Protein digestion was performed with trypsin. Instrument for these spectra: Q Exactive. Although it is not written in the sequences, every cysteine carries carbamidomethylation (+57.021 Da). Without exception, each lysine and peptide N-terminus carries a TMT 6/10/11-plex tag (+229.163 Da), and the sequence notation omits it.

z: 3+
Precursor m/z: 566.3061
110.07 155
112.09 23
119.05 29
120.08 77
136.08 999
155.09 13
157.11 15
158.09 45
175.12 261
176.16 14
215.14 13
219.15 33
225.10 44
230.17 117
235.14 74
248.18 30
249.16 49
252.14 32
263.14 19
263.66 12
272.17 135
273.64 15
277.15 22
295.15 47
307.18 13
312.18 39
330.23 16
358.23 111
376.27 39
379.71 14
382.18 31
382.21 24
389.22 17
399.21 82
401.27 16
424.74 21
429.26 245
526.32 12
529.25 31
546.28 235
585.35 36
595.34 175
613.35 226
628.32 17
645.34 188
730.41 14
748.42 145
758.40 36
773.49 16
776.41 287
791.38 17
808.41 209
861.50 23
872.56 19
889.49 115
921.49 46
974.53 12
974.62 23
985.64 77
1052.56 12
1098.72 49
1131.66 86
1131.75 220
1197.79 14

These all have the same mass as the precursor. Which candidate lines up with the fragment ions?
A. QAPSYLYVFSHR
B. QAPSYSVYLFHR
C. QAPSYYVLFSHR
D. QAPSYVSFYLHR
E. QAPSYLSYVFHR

Result: A, QAPSYLYVFSHR. Matched b and y ions by option: 15 for A, 8 for B, 11 for C, 8 for D and 10 for E.

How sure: 99%
Ions assigned:
110.07	immonium H
112.09	immonium R-NH3
120.08	immonium F
136.08	immonium Y
157.11	y1-H2O
158.09	y1-NH3
175.12	y1
225.10	int SH
230.17	tag ion
235.14	int YV-CO
249.16	int YL-CO
263.14	int YV
273.64	y4^2+
277.15	int YL
295.15	y2-NH3
312.18	y2
330.23	a1
358.23	b1
382.18	y3-NH3
399.21	y3
401.27	a2
429.26	b2
526.32	b3
529.25	y4-NH3
546.28	y4
585.35	a4
595.34	b4-H2O
613.35	b4
628.32	y5-NH3
645.34	y5
748.42	a5
758.40	b5-H2O
776.41	b5
791.38	y6-NH3
808.41	y6
861.50	a6
889.49	b6
921.49	y7
1052.56	b7